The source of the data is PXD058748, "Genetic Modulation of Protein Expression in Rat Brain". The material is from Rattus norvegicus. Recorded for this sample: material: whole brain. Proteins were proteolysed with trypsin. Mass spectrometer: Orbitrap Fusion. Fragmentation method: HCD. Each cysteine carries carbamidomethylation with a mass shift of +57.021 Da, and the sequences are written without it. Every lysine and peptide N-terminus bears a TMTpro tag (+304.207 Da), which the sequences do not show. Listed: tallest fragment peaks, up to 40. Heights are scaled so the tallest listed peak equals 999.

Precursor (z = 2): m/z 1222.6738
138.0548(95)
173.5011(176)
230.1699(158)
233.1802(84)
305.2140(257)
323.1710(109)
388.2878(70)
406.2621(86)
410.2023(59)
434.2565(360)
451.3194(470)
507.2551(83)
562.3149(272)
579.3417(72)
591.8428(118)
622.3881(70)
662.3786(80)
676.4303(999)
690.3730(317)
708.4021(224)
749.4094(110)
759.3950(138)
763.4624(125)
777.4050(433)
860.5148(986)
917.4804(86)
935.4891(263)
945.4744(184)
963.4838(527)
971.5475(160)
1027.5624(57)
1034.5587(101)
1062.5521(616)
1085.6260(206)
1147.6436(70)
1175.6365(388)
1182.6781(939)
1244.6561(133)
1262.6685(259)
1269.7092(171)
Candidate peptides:
1) EQQSWVISPPQPSPQK - high, 99%
PTMs: only the fixed ones
Formula: C98[13C]14H176N24[15N]4O32
Mass error: -1.1 ppm
Matched intensity: 89%
Bond coverage: 13 of 15
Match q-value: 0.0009
Observed mass: 2443.333 Da
Peak identities: 451.3194: y1+, 676.4303: y3+, 763.4624: y4+, 860.5148: y5+, 1085.6260: y7+, 1182.6781: y8+, 591.8428: y8++, 1269.7092: y9+, 434.2565: b1+, 562.3149: b2+, 690.3730: b3+, 777.4050: b4+, 963.4838: b5+, 1062.5521: b6+, 1175.6365: b7+, 1262.6685: b8+, 971.5475: y6-NH3+, 759.3950: b4-H2O+, 945.4744: b5-H2O+, 1244.6561: b8-H2O+, 406.2621: a1+, 662.3786: a3+, 749.4094: a4+, 935.4891: a5+, 1034.5587: a6+, 1147.6436: a7+, 323.1710: int PPQ, 410.2023: int SPPQ, 507.2551: int PPQPS, 305.2140: tag ion